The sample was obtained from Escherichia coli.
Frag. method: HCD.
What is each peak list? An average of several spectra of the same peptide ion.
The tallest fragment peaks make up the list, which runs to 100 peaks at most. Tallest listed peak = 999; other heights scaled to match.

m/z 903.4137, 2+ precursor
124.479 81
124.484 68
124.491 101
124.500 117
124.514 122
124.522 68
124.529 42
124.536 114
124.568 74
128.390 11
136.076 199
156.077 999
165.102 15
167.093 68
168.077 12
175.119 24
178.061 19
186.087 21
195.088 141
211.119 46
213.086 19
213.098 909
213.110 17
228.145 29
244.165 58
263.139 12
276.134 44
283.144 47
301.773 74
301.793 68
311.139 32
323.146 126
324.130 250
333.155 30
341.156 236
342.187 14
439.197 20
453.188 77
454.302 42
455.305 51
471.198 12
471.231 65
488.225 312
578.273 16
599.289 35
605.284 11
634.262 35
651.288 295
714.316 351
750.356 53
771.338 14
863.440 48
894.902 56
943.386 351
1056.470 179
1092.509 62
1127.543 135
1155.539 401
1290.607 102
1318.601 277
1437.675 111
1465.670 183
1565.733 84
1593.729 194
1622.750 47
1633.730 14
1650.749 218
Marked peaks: 136.076 immonium Y; 156.077 y1; 186.087 internal QG; 195.088 y2-H2O; 211.119 b2-NH3; 213.098 y2; 228.145 b2; 263.139 internal VY; 276.134 internal FQ; 283.144 internal YF-CO; 311.139 internal YF; 323.146 y3-H2O; 324.130 y3-NH3; 333.155 internal FQG; 341.156 y3; 342.187 b3; 439.197 internal YFQ; 471.198 y4-NH3; 471.231 b4; 488.225 y4; 578.273 b11(2+); 599.289 b5; 634.262 y5-NH3; 651.288 y5; 714.316 b6; 750.356 y6; 771.338 b7; 863.440 y7; 894.902 parent-NH3(2+); 943.386 b9; 1056.470 b10; 1092.509 y10; 1127.543 a11; 1155.539 b11; 1290.607 a12; 1318.601 b12; 1437.675 a13; 1465.670 b13; 1565.733 a14; 1593.729 b14; 1622.750 a15; 1633.730 b15-NH3; 1650.749 b15
Assignment: ARNEQDGGDLVYFQGH
Match confidence: firm, 99%
Explained intensity: 83%
Backbone bonds with an ion: 13 of 15
Protein match: Pyruvate dehydrogenase E1 component (aceE, P0AFG8)
Protein positions: 128-143